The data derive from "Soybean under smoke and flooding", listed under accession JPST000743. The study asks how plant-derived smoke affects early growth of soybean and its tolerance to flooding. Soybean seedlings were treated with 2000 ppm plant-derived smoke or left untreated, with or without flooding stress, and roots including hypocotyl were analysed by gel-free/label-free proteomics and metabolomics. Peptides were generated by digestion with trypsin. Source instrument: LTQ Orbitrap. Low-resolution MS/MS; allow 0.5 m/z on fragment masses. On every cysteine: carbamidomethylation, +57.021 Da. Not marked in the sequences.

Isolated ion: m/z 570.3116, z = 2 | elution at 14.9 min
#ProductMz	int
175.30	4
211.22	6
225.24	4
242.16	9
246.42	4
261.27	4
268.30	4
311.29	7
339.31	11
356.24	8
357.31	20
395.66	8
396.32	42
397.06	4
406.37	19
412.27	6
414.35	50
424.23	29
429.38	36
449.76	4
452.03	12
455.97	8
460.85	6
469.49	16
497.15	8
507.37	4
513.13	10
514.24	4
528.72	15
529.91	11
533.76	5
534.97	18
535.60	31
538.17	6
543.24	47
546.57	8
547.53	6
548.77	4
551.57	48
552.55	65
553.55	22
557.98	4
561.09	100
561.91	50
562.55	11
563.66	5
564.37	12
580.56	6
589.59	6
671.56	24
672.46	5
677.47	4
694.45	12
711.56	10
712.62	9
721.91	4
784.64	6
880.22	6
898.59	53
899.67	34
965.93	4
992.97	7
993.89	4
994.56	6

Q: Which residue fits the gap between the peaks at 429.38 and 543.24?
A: The distance between the peaks is 113.86, which fits the residue mass of asparagine (N), 114.04.

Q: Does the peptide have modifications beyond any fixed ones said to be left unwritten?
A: No, none to report.

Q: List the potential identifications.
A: {"LQNLQNPANK": "99%"}

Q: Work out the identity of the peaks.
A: [(261.27, "y2"), (429.38, "y4"), (543.24, "y5"), (671.56, "y6"), (784.64, "y7"), (898.59, "y8"), (242.16, "b2"), (356.24, "b3"), (469.49, "b4"), (711.56, "b6"), (412.27, "y4-NH3"), (225.24, "b2-NH3"), (339.31, "b3-NH3"), (580.56, "b5-NH3"), (694.45, "b6-NH3"), (561.09, "parent-H2O++"), (672.46, "y6 13C"), (899.67, "y8 13C")]

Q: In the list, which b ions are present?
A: b2, b3, b4 and b6.

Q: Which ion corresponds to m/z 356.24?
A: The ion observed at m/z 356.24 is b3. It represents the first 3 residues (LQN), charge 1+.